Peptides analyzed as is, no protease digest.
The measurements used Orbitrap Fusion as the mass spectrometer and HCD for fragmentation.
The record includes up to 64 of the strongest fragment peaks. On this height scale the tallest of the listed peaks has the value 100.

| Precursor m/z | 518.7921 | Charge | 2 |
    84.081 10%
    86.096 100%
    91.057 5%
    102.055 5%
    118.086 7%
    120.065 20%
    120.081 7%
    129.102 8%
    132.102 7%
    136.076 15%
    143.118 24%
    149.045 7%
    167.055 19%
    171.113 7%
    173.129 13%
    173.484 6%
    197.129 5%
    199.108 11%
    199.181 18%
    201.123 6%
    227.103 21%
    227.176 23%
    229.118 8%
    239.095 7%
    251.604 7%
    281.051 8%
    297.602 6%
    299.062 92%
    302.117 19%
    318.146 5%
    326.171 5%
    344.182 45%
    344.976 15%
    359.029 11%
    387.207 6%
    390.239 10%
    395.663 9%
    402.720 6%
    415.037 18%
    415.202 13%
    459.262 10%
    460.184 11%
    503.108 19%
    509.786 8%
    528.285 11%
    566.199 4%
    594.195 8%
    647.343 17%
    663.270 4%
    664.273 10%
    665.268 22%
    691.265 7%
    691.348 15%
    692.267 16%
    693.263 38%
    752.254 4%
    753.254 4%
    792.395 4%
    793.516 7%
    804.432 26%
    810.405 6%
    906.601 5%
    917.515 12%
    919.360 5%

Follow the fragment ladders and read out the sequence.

Precursor at m/z 518.7921 and 2+, hence neutral mass 1035.570 Da.

The y series goes from the C-terminus, and its starting value is water plus a proton (19.018):
y1 120.065: +101.047 = T
y 647.343: +527.278 = a gap, not read here
y 810.405: +163.062 = Y
Delta (MH+ - last y): 226.17 = tentatively L/I + L/I

b-ion series, N-terminus onward, starting at 1.007 (a proton):
b2 227.176: +226.169 = tentatively L/I + L/I
b3 390.239: +163.063 = Y
b 691.348: +301.109 = a gap that fits D + W (order open)
b 804.432: +113.084 = L/I
b 917.515: +113.083 = L/I
Subtracting water and the last b ion from MH+: 101.05 = T

Result: [226.169 Da]Y[301.109 Da]LLT, incomplete where a mass is shown. Mass does not tell L from I, so L stands for either.

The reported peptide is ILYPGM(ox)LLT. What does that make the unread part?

IL accounts for the 226.169 gap (calc. 226.168).
PGM(ox) accounts for the 301.109 gap (calc. 301.110).
Calculated mass 1035.567 Da; observed 1035.570 Da.

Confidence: 0.99
Assignments: {"86.096": "immonium L/I", "102.055": "y1-H2O", "120.065": "y1", "136.076": "immonium Y", "199.181": "a2", "227.176": "b2", "302.117": "int PGM(ox)", "318.146": "int YPG", "390.239": "b3", "415.202": "int PGM(ox)L", "509.786": "precursor-H2O^2", "528.285": "int PGM(ox)LL", "647.343": "y6", "691.348": "b6", "792.395": "y7-H2O", "804.432": "b7", "810.405": "y7", "917.515": "b8"}